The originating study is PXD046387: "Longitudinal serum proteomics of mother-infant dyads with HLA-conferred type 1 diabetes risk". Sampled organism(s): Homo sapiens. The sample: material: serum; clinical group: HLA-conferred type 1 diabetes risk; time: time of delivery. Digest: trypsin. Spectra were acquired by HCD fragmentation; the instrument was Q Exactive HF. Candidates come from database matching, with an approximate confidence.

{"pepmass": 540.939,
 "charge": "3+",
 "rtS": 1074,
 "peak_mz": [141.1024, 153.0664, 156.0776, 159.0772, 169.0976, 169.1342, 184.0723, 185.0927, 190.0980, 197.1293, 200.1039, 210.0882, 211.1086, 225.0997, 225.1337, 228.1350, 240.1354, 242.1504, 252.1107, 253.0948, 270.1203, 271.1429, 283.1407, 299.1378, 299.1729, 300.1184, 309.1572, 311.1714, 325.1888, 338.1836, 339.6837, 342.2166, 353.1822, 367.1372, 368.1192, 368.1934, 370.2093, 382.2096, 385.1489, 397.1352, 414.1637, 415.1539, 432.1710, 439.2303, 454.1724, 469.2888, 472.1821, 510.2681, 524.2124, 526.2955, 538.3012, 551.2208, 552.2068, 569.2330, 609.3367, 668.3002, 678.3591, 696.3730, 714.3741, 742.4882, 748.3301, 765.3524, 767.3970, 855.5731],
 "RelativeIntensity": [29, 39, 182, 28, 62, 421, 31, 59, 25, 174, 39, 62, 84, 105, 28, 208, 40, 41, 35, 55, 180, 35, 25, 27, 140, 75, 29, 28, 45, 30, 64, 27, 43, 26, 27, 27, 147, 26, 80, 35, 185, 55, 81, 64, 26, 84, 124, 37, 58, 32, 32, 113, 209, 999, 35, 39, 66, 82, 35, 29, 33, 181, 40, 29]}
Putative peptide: VQAAVGTSAAPVPSDNH
Match confidence: 0.99
Molecular formula: C68H109N21O25
Bond coverage: 12 of 16
Protein's organism: Homo sapiens
Observed mass: 1619.795 Da
Order taken from the database: V1-Q2, V5-G6, T7-S8
Interpreted peaks: y5 (569.2330), internal PV-CO (169.1342), y5-NH3 (552.2068), b2 (228.1350), internal PSDN (414.1637), y1 (156.0776), y7 (765.3524), y2 (270.1203), internal PV (197.1293), b4 (370.2093), b3 (299.1729), y4 (472.1821), y5-H2O (551.2208), b2-NH3 (211.1086), b8-H2O (696.3730), y3 (385.1489), internal PSD (300.1184), internal AP (169.0976), internal PS (185.0927), y2-NH3 (253.0948), b4-NH3 (353.1822), internal AAV (242.1504), internal AAP (240.1354), b9-H2O (767.3970), internal QA (200.1039), y6 (668.3002), y2-H2O (252.1107), b8 (714.3741), b7-H2O (609.3367), internal QAA (271.1429), y7-NH3 (748.3301), b6 (526.2955), y3-H2O 2+ (184.0723), internal AP-CO (141.1024), internal GT (159.0772), y3-NH3 (368.1192), a4 (342.2166), y4-H2O (454.1724), y3-H2O (367.1372)